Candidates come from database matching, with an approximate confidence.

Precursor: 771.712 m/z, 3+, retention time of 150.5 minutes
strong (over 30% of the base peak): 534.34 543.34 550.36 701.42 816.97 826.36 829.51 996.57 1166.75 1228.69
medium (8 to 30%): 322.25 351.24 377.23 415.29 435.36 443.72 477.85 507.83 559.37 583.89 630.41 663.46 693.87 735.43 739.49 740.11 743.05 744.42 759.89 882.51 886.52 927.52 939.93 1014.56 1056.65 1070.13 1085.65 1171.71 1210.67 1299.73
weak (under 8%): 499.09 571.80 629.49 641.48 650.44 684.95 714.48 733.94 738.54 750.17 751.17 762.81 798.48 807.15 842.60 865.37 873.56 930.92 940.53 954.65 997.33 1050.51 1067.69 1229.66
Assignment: [+229.1629]-EAEAAQGQAGDETYLDIFR
Match confidence: 99%
Alternatives: -
Mods: a TMT 6/10/11-plex tag on the N-terminus
Formula: C97[13C]4H154N25[15N]O36
Calculated mass: 2312.1124 Da
Bonds covered: 16 of 18
Source protein: Arf-GAP with coiled-coil, ANK repeat and PH domain-containing protein 1 (ACAP1, Q15027)
Protein positions: 699-717
Stretches of unproven order: E1-E3
Peak identities: 322.25 (y2); 435.36 (y3); 550.36 (y4); 663.46 (y5); 927.52 (y7); 1056.65 (y8); 1171.71 (y9); 1228.69 (y10); 1299.73 (y11); 650.44 (y11^2); 714.48 (y12^2); 743.05 (y13^2); 807.15 (y14^2); 842.60 (y15^2); 559.37 (b3); 630.41 (b4); 701.42 (b5); 351.24 (b5^2); 829.51 (b6); 415.29 (b6^2); 886.52 (b7); 1014.56 (b8); 507.83 (b8^2); 1085.65 (b9); 543.34 (b9^2); 571.80 (b10^2); 629.49 (b11^2); 693.87 (b12^2); 744.42 (b13^2); 882.51 (b15^2); 939.93 (b16^2); 1070.13 (b18^2); 1210.67 (y10-H2O); 641.48 (y11-H2O^2); 733.94 (y13-H2O^2); 1067.69 (b9-H2O); 534.34 (b9-H2O^2); 684.95 (b12-H2O^2); 735.43 (b13-H2O^2); 816.97 (b14-H2O^2); 873.56 (b15-H2O^2); 930.92 (b16-H2O^2); 826.36 (y6 or b14^2); 996.57 (b17^2 or b8-H2O); 1229.66 (y10 iso1)

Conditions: The sample is from Homo sapiens. Sample details: run type: fraction series; strain: Jurkat; material: cells; health: T-cell acute lymphoblastic leukemia cell line; time: 4 hours; tmt channels: vehicle (DMSO) x3, ALV1 1 µM, ALV2 1 µM; fraction: 20. Digestion: trypsin. Precursors were fragmented using CID; instrument: Orbitrap Fusion Lumos. Fragments were measured at unit resolution, so match them within 0.5 m/z.